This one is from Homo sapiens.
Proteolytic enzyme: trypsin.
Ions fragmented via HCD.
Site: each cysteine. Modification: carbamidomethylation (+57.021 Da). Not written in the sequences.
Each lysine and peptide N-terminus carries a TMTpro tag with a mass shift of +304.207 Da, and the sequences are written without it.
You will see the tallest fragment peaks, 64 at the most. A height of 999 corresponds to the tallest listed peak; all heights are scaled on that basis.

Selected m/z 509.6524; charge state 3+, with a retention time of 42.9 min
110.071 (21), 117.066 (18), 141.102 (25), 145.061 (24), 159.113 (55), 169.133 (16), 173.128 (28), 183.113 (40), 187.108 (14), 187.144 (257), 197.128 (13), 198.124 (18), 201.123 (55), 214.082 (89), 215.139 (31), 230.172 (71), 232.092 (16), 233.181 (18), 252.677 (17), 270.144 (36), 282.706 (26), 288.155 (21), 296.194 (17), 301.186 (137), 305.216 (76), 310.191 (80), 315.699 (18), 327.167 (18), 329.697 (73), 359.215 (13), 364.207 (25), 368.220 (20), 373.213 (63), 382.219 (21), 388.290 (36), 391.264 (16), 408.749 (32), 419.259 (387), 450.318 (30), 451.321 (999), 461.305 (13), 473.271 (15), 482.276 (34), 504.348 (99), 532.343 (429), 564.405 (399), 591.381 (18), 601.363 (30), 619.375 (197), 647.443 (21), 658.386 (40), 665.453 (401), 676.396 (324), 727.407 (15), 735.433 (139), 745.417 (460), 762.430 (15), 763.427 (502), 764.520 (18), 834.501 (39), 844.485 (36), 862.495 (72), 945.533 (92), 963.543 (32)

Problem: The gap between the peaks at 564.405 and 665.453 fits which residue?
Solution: Here the gap is 101.048, a match for threonine (T) with its residue mass of 101.048.

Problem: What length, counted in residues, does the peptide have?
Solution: The peptide is 9 residues long.

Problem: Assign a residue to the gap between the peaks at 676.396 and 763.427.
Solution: gap=87.031; residue=serine (S); residue mass=87.032

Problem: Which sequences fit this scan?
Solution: NISGSVTLK
Confidence: 99%

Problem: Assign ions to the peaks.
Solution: y1+ (451.321), y2+ (564.405), y2++ (282.706), y3+ (665.453), y4+ (764.520), b1+ (419.259), b2+ (532.343), b3+ (619.375), b4+ (676.396), b5+ (763.427), b6+ (862.495), b7+ (963.543), y3-H2O+ (647.443), b3-H2O+ (601.363), b4-H2O+ (658.386), b5-H2O+ (745.417), b6-H2O+ (844.485), b7-H2O+ (945.533), a1+ (391.264), a2+ (504.348), a3+ (591.381), a5+ (735.433), a6+ (834.501), int(SG-CO) (117.066), int(SG) (145.061), int(SV-CO) (159.113), int(IS-CO) (173.128), int(IS-H2O) (183.113), int(SV) (187.108), int(TL-CO) (187.144), int(TL-H2O) (197.128), int(IS) (201.123), int(SGS-H2O) (214.082), int(TL) (215.139), int(SGS) (232.092), int(SVT-H2O) (270.144), int(SVT) (288.155), intact tag (305.216)

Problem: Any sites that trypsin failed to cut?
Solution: The peptide contains none.

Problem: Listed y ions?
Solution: y1, y2, y3 and y4.

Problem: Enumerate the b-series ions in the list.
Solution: b1, b2, b3, b4, b5, b6 and b7.